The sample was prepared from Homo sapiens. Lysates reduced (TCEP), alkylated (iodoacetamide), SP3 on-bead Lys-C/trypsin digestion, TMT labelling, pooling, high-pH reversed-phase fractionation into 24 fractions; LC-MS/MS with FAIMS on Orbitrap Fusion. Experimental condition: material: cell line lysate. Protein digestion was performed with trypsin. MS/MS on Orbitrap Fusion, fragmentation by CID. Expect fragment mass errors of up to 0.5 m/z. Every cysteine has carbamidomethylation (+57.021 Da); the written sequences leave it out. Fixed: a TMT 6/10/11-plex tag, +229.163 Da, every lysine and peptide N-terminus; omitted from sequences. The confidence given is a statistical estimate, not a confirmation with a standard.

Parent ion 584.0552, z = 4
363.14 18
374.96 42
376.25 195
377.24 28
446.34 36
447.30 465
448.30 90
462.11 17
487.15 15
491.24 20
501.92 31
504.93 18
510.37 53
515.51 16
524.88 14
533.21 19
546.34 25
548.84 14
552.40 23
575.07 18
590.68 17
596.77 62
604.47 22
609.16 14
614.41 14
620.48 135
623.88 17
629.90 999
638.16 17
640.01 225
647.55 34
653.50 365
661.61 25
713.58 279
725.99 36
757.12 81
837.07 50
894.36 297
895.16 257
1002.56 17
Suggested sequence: AAAGDLGGDHLAFSCDVAK (99%)
PTMs: only the fixed ones | Chemical formula: C95[13C]8H163N25[15N]2O32S | Theoretical neutral mass: 2332.1887 Da | Error: +1.3 ppm | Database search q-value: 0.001 | Protein: 3-oxoacyl-[acyl-carrier-protein] reductase (CBR4, Q8N4T8) | Position in protein: 41-59 | Precursor neutral mass: 2332.192 Da | Residues the ladder does not order: A1-H10
Identified fragments: 376.25 y1+, 447.30 y2+, 546.34 y3+, 661.61 y4+, 620.48 y9++, 604.47 b11++, 640.01 b12++, 713.58 b13++, 757.12 b14++, 837.07 b15++, 894.36 b16++, 377.24 y1+ M+1, 448.30 y2+ M+1